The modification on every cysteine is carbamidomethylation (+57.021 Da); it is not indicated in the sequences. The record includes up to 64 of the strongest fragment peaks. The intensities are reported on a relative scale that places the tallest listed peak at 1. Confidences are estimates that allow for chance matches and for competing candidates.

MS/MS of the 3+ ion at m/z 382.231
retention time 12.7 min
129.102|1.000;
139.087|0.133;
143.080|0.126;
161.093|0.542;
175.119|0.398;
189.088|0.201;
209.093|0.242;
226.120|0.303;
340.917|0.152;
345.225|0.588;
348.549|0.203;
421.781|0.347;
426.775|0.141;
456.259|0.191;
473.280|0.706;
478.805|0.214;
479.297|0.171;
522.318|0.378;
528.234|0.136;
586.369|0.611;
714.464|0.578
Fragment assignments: 161.093 a2+, 175.119 y1+, 189.088 b2+, 345.225 y3+, 348.549 y9+++, 421.781 y7++, 456.259 y4-NH3+, 473.280 y4+, 478.805 y8++, 522.318 y9++, 586.369 y5+, 714.464 y6+
Leading candidate: TSNKKLQAVR
ID confidence: confident, 99%
Modifications: none | Theoretical neutral mass: 1143.6724 Da | Bonds covered: 8 of 9 | Order not shown by the fragments: A8-V9

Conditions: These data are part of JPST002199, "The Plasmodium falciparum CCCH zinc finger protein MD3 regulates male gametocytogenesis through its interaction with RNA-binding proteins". The study asks how the CCCH zinc finger protein MD3 controls male gametocyte development in Plasmodium falciparum. Proximity labelling (BioID) of MD3 in gametocytes, followed by mass spectrometry of the biotinylated proteins, was used to map its interaction network. Experimental condition: organism: Plasmodium falciparum. Digestion enzyme: trypsin. Fragmentation | HCD.